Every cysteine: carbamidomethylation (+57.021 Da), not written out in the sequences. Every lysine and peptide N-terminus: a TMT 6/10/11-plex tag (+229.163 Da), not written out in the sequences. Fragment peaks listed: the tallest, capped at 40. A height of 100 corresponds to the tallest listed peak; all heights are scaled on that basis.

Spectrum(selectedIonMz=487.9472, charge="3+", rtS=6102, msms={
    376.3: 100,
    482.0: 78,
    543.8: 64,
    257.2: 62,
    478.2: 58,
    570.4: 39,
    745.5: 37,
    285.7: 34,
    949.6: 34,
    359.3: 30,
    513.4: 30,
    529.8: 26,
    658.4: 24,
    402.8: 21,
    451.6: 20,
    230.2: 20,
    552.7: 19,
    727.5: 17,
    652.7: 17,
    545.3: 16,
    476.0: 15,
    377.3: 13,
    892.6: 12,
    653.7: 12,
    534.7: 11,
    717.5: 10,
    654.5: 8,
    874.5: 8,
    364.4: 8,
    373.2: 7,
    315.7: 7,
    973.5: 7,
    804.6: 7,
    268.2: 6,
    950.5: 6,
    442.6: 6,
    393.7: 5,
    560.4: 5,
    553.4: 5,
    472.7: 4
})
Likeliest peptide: EWISFGHK (0.50); EWLSFGHK (0.50)
Neutral mass: 1460.820 Da
Peak annotations (top candidate): 257.2 -> y_2(2+), 285.7 -> y_3(2+), 359.3 -> b_1 or y_4(2+), 364.4 -> b_4-18(2+), 373.2 -> b_4(2+), 376.3 -> y_1, 377.3 -> y_1 isotope, 393.7 -> y_5-18(2+), 402.8 -> y_5(2+), 482.0 -> precursor-18(3+), 513.4 -> y_2, 543.8 -> b_7(2+), 545.3 -> b_2, 552.7 -> y_7(2+), 553.4 -> y_3-17, 570.4 -> y_3, 658.4 -> b_3, 717.5 -> y_4, 727.5 -> b_4-18, 745.5 -> b_4, 804.6 -> y_5, 874.5 -> b_5-18, 892.6 -> b_5, 949.6 -> b_6, 950.5 -> b_6 isotope

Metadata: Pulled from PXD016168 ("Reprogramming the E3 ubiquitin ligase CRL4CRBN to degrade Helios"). Source organism: Homo sapiens. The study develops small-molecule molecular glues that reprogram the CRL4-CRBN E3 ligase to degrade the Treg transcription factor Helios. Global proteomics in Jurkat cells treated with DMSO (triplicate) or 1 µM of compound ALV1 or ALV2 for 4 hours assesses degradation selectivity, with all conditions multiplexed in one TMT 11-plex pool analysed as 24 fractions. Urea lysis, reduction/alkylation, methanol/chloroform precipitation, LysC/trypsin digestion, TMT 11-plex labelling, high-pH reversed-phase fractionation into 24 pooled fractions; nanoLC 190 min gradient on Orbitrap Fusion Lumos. Sample details: run type: fraction series; strain: Jurkat; material: cells; health: T-cell acute lymphoblastic leukemia cell line; time: 4 hours; tmt channels: vehicle (DMSO) x3, ALV1 1 µM, ALV2 1 µM; fraction: 20. Digest: trypsin. Peptides were fragmented with CID and the spectra were recorded on Orbitrap Fusion Lumos. MS2 resolution: low (0.5 m/z tolerance).